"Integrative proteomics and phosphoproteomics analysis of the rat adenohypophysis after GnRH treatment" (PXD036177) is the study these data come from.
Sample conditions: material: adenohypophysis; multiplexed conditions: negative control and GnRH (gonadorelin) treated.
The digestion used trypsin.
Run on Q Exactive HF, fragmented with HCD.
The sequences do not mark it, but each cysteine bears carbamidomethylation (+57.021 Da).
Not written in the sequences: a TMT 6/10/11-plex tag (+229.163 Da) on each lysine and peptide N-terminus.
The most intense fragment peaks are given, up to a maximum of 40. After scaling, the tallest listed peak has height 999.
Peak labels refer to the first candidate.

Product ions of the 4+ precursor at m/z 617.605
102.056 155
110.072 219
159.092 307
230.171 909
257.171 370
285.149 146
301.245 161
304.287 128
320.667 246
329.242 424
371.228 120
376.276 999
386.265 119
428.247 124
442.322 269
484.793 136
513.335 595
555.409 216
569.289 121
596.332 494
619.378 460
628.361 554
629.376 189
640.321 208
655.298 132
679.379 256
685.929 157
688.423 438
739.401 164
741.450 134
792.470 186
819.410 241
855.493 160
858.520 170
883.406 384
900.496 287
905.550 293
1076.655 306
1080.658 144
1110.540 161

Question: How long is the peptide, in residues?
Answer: 16 residues in total.

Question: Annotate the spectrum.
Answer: 376.276: y1 +K | 688.423: y4 +PSQ | 900.496: y6 +PD | 629.376: y7^2 +K | 685.929: y8^2 +L | 569.289: b3 +HSD | 285.149: b3^2 | 640.321: b4 +A | 320.667: b4^2 | 739.401: b5 +V | 905.550: y12-H2O^2 | 110.072: imm(H) | 159.092: imm(W) | 230.171: intact tag

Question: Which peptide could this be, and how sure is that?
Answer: HSDAVATWLKPDPSQK, probability 99%
Looks chimeric with: M[+15.9949]DYVEINIDHK, 3+, precursor 617.66. Ions: 513.335: y2 | 628.361: y3 | 655.298: b3 | 741.450: y4 | 855.493: y5 | 883.406: b5 | 1110.540: b7